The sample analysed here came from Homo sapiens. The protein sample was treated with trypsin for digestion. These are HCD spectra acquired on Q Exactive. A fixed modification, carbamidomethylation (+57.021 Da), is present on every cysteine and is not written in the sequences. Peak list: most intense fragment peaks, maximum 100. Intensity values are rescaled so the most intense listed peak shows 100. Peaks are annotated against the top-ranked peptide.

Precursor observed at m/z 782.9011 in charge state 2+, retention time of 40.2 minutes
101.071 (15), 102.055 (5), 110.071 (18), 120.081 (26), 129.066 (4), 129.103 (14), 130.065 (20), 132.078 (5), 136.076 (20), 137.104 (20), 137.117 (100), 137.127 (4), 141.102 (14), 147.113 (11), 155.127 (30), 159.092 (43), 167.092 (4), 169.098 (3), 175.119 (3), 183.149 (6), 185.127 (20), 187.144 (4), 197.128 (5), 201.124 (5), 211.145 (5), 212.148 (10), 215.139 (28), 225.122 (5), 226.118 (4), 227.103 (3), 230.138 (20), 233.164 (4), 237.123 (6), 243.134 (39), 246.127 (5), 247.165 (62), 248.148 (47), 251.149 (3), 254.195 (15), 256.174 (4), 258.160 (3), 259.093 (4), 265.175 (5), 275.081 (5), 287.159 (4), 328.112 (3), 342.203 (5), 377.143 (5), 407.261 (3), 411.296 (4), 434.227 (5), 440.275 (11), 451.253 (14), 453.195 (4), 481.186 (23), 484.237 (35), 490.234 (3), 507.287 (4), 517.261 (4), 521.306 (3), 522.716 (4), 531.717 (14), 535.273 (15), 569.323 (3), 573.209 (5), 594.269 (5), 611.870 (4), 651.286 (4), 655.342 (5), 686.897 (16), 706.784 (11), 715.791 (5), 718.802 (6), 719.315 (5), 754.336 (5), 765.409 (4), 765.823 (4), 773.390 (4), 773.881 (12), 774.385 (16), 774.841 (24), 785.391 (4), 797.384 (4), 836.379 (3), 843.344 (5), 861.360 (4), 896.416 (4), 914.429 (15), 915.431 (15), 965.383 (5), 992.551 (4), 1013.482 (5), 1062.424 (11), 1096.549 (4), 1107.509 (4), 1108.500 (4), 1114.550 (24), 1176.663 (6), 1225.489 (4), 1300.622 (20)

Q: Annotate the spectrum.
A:
m/z 101.071: a1
m/z 102.055: immonium E
m/z 137.117: y1-18
m/z 155.127: y1
m/z 159.092: immonium W
m/z 247.165: b2-18
m/z 248.148: b2-17
m/z 254.195: y2
m/z 265.175: b2
m/z 434.227: b3-17
m/z 440.275: y3
m/z 451.253: b3
m/z 490.234: b8-17^2
m/z 535.273: b4-17
m/z 569.323: y4
m/z 774.385: parent-17^2
m/z 785.391: y6
m/z 896.416: y7-18
m/z 914.429: y7
m/z 915.431: y7 13C
m/z 1096.549: y9-18
m/z 1107.509: b9-18
m/z 1108.500: b9-17
m/z 1114.550: y9
m/z 1300.622: y10

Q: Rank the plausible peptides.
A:
  QK(+8)WTVEESEWVK(+8) [99%]

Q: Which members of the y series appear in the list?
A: y1, y2, y3, y4, y6, y7, y9 and y10.

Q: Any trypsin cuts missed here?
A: Missed sites: 0.